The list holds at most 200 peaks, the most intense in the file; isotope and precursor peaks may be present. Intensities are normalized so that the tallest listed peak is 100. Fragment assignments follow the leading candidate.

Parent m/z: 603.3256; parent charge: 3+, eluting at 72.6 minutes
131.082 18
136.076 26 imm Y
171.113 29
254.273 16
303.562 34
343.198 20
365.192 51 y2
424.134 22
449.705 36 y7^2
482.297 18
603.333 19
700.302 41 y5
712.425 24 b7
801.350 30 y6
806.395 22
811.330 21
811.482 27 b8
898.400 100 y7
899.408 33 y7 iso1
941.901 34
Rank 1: LPTITSVVVPTGYDW(kyn)R
Probability correct: 40%
Alternative assignments: other (60%)
Precursor neutral mass: 1806.955 Da

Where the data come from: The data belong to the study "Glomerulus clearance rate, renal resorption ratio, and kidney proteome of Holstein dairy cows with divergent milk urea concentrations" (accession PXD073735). The sample was sourced from Bos taurus. Conditions of this sample: strain: German Holstein; material: kidney cortex and medulla; medium: total mixed ration, 15% crude protein. Peptides were produced with trypsin as the protease. The mass spectrometer used for acquisition was Q Exactive HF.